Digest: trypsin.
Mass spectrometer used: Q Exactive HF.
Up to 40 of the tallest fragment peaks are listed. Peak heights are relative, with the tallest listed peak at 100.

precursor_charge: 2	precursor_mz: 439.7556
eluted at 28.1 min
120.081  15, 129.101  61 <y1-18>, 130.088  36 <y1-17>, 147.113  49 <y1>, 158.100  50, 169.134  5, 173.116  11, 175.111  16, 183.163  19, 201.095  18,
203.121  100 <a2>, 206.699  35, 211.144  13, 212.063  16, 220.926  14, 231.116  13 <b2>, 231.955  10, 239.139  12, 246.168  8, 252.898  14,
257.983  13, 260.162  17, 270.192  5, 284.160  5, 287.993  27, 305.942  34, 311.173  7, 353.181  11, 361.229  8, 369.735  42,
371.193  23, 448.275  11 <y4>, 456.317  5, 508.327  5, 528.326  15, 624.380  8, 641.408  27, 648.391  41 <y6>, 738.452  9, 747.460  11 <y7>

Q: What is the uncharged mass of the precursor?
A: The m/z less the proton mass (1.00728), all multiplied by 2, is 877.497 Da.

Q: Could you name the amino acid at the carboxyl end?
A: Residue: lysine (K).

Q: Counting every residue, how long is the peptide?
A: A total of 8 residues.

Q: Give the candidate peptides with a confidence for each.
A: MVSLSTIK
Probability: 95%

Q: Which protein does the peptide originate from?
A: DNA-directed RNA polymerase subunit Rpo1C (rpo1C, Q8U0M5), residues 1 to 8.

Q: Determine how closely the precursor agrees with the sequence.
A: Theoretical m/z = 439.7544, thus error = +2.7 ppm.

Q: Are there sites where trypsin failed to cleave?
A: The peptide contains none.